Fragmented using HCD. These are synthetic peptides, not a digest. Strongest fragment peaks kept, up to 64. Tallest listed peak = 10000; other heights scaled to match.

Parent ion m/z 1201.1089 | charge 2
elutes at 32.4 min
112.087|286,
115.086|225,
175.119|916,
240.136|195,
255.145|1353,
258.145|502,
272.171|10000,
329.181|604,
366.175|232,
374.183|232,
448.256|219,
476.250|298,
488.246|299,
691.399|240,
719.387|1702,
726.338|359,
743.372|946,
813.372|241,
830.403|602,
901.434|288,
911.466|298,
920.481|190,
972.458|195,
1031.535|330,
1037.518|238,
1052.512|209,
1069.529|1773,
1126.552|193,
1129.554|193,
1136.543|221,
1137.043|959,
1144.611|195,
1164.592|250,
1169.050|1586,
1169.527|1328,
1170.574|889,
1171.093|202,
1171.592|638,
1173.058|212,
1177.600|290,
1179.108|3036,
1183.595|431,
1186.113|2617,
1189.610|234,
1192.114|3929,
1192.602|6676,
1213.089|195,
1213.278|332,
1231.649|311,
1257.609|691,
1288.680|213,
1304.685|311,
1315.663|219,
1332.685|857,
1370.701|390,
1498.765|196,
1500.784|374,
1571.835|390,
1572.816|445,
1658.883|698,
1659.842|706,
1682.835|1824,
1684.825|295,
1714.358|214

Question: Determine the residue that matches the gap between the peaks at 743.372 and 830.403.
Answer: The match is serine (S): gap 87.031, residue mass 87.032.

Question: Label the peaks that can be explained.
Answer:
112.087  imm R-NH3
175.119  y1
240.136  b3-H2O
255.145  y2-NH3
258.145  b3
272.171  y2
329.181  b4
448.256  a5
476.250  b5
488.246  y4
719.387  b7
726.338  y7-NH3
743.372  y7
813.372  y8-NH3
830.403  y8
901.434  y9
911.466  y18-NH3²⁺
1031.535  b10
1052.512  y11-NH3
1069.529  y11
1144.611  b11
1170.574  y12
1192.114  p-H2O²⁺
1192.602  p-NH3²⁺
1231.649  b12
1257.609  y13
1315.663  b13-NH3
1332.685  b13
1370.701  y14
1498.765  y15
1500.784  b15
1571.835  b16
1682.835  y17

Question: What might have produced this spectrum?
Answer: SGLAFSRPSQLSTPAASPSASEPR - 99%

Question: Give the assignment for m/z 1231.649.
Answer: m/z 1231.649 represents b12, namely the first 12 residues (SGLAFSRPSQLS), charge 1+.

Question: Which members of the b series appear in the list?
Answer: b3, b4, b5, b7, b10, b11, b12, b13, b15 and b16.

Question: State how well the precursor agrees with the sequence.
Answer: Against the calculated m/z of 1201.1090, the error is 0.0 ppm.

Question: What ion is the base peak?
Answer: m/z 272.171 is assigned as y2, that is, the last 2 residues (PR), charge 1+.